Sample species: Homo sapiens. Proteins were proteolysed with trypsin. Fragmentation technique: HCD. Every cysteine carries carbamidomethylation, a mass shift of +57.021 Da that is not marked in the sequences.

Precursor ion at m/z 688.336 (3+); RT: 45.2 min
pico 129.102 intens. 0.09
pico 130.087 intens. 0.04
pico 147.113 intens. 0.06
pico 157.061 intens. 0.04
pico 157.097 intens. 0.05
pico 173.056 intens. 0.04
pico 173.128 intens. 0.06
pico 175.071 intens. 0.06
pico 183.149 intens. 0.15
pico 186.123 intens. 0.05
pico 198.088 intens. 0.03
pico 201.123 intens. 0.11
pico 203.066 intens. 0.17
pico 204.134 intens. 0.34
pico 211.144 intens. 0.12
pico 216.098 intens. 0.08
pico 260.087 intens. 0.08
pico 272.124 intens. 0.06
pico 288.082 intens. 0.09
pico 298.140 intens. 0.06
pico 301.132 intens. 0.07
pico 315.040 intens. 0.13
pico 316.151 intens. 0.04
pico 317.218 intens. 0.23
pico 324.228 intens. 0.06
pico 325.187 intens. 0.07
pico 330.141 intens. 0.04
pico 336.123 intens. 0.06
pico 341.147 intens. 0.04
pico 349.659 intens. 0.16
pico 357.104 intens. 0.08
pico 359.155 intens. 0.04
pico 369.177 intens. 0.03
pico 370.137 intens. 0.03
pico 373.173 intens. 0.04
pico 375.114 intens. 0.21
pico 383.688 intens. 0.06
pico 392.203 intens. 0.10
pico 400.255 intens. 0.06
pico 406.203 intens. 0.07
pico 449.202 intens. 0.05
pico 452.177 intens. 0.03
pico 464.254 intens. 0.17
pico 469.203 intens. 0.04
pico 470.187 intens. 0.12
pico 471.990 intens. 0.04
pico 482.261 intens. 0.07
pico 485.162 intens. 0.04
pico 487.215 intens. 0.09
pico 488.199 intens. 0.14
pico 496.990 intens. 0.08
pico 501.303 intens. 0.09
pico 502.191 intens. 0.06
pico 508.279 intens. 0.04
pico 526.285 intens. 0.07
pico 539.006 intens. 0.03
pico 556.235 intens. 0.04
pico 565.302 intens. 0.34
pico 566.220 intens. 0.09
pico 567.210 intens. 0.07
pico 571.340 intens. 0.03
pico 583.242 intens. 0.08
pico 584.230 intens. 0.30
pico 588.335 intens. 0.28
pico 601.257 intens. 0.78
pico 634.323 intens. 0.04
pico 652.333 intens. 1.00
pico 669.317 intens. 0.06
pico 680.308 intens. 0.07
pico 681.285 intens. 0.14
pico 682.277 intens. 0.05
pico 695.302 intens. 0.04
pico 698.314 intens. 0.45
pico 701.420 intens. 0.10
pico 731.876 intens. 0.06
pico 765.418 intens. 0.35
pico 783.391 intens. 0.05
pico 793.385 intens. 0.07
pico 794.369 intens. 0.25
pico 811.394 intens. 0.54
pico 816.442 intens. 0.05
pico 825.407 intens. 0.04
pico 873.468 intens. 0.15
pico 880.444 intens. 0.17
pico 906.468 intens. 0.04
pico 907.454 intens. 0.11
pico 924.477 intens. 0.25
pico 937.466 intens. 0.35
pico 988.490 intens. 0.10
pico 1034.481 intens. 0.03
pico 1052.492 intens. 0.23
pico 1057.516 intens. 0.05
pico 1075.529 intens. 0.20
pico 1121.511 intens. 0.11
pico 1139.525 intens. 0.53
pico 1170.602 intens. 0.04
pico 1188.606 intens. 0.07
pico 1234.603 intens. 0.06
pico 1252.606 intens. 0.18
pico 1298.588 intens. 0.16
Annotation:
ion	m/z
a2	129.102
y1-NH3	130.087
y1	147.113
b2	157.097
int GD	173.056
int LS-CO	173.128
int DS-CO	175.071
int PL-CO	183.149
y2-H2O	186.123
int SQ-H2O	198.088
int LS	201.123
int DS	203.066
y2	204.134
int PL	211.144
int SQ	216.098
int GDS	260.087
b3	272.124
int DGD	288.082
int LSD-H2O	298.140
int LSD	316.151
y3	317.218
int PLL	324.228
int NPL	325.187
int SQN	330.141
int STM(ox)	336.123
b4-H2O	341.147
b4	359.155
int LSDG	373.173
int SDGD	375.114
y4-CH4SO	400.255
y4	464.254
b5-H2O	469.203
b5-NH3	470.187
b5	487.215
y5-CH4SO	501.303
int PLLSD	526.285
y5	565.302
b6-H2O	583.242
b6-NH3	584.230
y6-CH4SO	588.335
b6	601.257
y6-H2O	634.323
y6	652.333
b7-NH3	681.285
b7	698.314
y7-CH4SO	701.420
y14^2	731.876
y7	765.418
b8-H2O	793.385
b8-NH3	794.369
b8	811.394
y8-CH4SO	816.442
y9-CH4SO	873.468
y8	880.444
b9-H2O	906.468
b9-NH3	907.454
b9	924.477
y9	937.466
y10-CH4SO	988.490
y10-H2O	1034.481
y10	1052.492
y11-CH4SO	1075.529
y11-H2O	1121.511
y11	1139.525
y12-CH4SO	1188.606
y12-H2O	1234.603
y12	1252.606
b13	1298.588
Interpretation: VGDSQNPLLSDGDLSTM(ox)IGK (very high, 99%)
Mods: oxidation on M17
Intensity explained: 84%
Protein: Transcription initiation factor IIB (GTF2B, Q00403)
Taxon: Homo sapiens
Neutral mass: 2061.986 Da
Order taken from the database: V1-G2